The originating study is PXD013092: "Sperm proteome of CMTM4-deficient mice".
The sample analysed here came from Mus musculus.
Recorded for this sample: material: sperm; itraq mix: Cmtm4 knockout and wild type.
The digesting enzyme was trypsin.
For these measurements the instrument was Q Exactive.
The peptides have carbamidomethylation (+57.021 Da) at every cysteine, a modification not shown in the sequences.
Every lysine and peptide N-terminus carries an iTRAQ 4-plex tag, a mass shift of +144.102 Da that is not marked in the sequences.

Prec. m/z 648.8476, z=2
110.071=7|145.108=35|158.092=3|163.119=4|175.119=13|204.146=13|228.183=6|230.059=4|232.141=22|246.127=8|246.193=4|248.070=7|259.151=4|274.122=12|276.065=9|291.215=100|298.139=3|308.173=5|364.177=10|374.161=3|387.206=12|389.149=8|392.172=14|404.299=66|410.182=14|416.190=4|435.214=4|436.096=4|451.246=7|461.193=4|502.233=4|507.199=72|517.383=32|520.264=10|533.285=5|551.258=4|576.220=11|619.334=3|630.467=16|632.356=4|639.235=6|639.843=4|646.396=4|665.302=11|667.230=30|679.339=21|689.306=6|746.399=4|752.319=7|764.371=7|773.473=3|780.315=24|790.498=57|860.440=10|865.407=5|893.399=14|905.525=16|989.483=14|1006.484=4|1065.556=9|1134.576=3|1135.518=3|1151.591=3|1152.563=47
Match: DSCSWLLK - likely, 65%; else SDCSWLLK - unlikely, 15%
Observed mass: 1295.681 Da
Fragment assignments (best match):
110.071=7 = none|145.108=35 = intact tag|158.092=3 = none|163.119=4 = none|175.119=13 = none|204.146=13 = none|228.183=6 = none|230.059=4 = int. SC-H2O|232.141=22 = a1|246.127=8 = none|246.193=4 = none|248.070=7 = int. SC|259.151=4 = none|274.122=12 = none|276.065=9 = none|291.215=100 = y1|298.139=3 = none|308.173=5 = none|364.177=10 = none|374.161=3 = none|387.206=12 = int. SWL|389.149=8 = none|392.172=14 = none|404.299=66 = y2|410.182=14 = none|416.190=4 = none|435.214=4 = none|436.096=4 = none|451.246=7 = none|461.193=4 = none|502.233=4 = none|507.199=72 = b3|517.383=32 = y3|520.264=10 = none|533.285=5 = none|551.258=4 = none|576.220=11 = b4-H2O|619.334=3 = none|630.467=16 = none|632.356=4 = none|639.235=6 = none|639.843=4 = p-H2O++|646.396=4 = none|665.302=11 = none|667.230=30 = none|679.339=21 = none|689.306=6 = none|746.399=4 = none|752.319=7 = a5|764.371=7 = none|773.473=3 = y5-NH3|780.315=24 = b5|790.498=57 = y5|860.440=10 = none|865.407=5 = a6|893.399=14 = b6|905.525=16 = none|989.483=14 = none|1006.484=4 = b7|1065.556=9 = none|1134.576=3 = none|1135.518=3 = none|1151.591=3 = none|1152.563=47 = none